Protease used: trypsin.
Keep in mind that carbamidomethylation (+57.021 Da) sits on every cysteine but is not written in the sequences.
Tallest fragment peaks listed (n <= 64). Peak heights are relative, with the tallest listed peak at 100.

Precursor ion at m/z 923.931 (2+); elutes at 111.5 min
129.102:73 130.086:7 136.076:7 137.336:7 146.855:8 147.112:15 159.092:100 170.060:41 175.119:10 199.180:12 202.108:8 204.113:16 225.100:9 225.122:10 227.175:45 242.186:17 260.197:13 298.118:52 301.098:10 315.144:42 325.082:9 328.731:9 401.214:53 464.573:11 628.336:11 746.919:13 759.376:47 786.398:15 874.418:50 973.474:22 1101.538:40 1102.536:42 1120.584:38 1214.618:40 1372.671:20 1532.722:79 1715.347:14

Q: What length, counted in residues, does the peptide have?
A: It has 15 residues.

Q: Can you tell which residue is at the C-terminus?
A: R, arginine.

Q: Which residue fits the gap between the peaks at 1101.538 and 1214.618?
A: Observed 113.080, residue mass 113.084, matched to leucine or isoleucine (L/I).

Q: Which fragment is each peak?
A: y1+ at 175.119, y3+ at 401.214, y5+ at 628.336, y6+ at 759.376, y7+ at 874.418, y9+ at 1101.538, y10+ at 1214.618, y12+ at 1372.671, y13+ at 1532.722, b2+ at 315.144, b8+ at 973.474, b2-NH3+ at 298.118, W immonium at 159.092, y9+ M+1 at 1102.536

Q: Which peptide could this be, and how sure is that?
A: WQCGTIQVDMNLPER
Chance of being right: 0.99
Other contenders: nothing close

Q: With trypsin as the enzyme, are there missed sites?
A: None were missed.